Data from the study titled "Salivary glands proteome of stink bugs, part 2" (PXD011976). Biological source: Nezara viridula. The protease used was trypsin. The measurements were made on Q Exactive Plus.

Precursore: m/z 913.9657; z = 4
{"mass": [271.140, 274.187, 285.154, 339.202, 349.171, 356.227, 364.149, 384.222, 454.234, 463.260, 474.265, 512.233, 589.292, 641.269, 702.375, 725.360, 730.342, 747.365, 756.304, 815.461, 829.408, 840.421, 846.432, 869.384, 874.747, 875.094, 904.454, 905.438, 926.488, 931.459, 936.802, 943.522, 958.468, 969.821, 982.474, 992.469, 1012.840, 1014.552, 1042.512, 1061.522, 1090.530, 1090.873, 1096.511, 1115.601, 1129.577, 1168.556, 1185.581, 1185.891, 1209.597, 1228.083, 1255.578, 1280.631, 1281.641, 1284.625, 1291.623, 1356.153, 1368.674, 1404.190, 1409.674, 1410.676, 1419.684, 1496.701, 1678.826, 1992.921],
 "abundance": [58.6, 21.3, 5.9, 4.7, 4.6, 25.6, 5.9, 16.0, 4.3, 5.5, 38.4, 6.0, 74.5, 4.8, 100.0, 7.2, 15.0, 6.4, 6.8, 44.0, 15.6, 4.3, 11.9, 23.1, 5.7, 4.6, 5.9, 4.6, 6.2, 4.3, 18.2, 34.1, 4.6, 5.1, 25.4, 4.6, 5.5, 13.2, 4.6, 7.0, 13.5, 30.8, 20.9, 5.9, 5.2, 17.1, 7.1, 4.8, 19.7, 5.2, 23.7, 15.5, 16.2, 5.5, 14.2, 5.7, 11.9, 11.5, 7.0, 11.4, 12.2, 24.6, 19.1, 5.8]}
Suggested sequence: VGNLSFEVPKPGDMVFEKPYSESTAQLIDAEVR, 90%
Modified residues: none
Calculated monoisotopic mass: 3651.8131 Da
Precursor mass error: +5.6 ppm
Cleavages seen: 15 of 32
Taxon: Nezara viridula
Marked peaks:
- b3, 271.140
- y2, 274.187
- internal-GNL, 285.154
- a4, 356.227
- internal-SFE, 364.149
- b4, 384.222
- b5-17, 454.234
- y8-18^2, 463.260
- y4, 474.265
- y5, 589.292
- y6, 702.375
- b7-17, 730.342
- b7, 747.365
- y7, 815.461
- b8-17, 829.408
- b8, 846.432
- y8-17, 926.488
- y8, 943.522
- y9, 1014.552
- y28^3, 1061.522
- y29^3, 1090.530
- y29^3 isotope, 1090.873
- y10, 1115.601
- y23^2, 1291.623
- y25^2, 1404.190
- b26-18^2, 1410.676
- b26^2, 1419.684
- y15, 1678.826